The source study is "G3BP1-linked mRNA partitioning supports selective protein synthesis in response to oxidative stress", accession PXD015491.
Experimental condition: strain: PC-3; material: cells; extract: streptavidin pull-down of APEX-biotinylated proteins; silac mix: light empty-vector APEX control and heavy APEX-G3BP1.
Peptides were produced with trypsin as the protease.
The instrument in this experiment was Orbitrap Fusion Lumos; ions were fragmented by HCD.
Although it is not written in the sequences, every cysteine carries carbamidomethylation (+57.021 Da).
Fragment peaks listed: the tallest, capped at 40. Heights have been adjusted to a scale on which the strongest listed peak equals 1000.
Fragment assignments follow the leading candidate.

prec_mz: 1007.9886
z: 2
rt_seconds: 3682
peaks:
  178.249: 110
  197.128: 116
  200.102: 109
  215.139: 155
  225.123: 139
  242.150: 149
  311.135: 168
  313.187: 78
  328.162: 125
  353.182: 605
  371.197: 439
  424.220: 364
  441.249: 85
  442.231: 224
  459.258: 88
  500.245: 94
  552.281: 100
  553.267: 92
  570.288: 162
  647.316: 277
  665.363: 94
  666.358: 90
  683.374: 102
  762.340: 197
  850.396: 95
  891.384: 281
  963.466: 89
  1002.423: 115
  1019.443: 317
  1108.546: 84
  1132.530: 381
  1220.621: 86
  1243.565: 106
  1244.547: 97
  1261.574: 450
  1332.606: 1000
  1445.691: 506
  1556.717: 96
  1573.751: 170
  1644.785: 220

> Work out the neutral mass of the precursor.
Taking the proton mass 1.00728 off the m/z and then multiplying by 2 gives 2013.963 Da.

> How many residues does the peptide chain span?
Number of residues: 17.

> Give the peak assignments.
500.245 y(4); 647.316 y(5) +F; 762.340 y(6) +D; 891.384 y(7) +E; 1019.443 y(8) +Q; 1132.530 y(9) +L; 1261.574 y(10) +E; 1332.606 y(11) +A; 1445.691 y(12) +I; 1573.751 y(13) +Q; 371.197 b(3) +ELQ; 442.231 b(4) +A; 570.288 b(5) +Q; 683.374 b(6) +I; 1644.785 b(14); 1002.423 y(8)-NH3; 1243.565 y(10)-H2O; 1244.547 y(10)-NH3; 1556.717 y(13)-NH3; 225.123 b(2)-H2O; 353.182 b(3)-H2O; 424.220 b(4)-H2O; 552.281 b(5)-H2O; 553.267 b(5)-NH3; 665.363 b(6)-H2O; 215.139 a(2); 200.102 int(QA); 242.150 int(LQ); 313.187 int(LQA); 328.162 int(QAQ); 441.249 int(LQAQ)

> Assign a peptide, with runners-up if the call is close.
ELQAQIAELQEDFESEK(+8.01)
ID confidence: 0.99

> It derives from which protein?
Myosin-10 (MYH10, P35580), residues 1115 to 1131.

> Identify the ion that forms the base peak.
m/z 1332.606: y(11), the last 11 residues (AELQEDFESEK), charge 1+.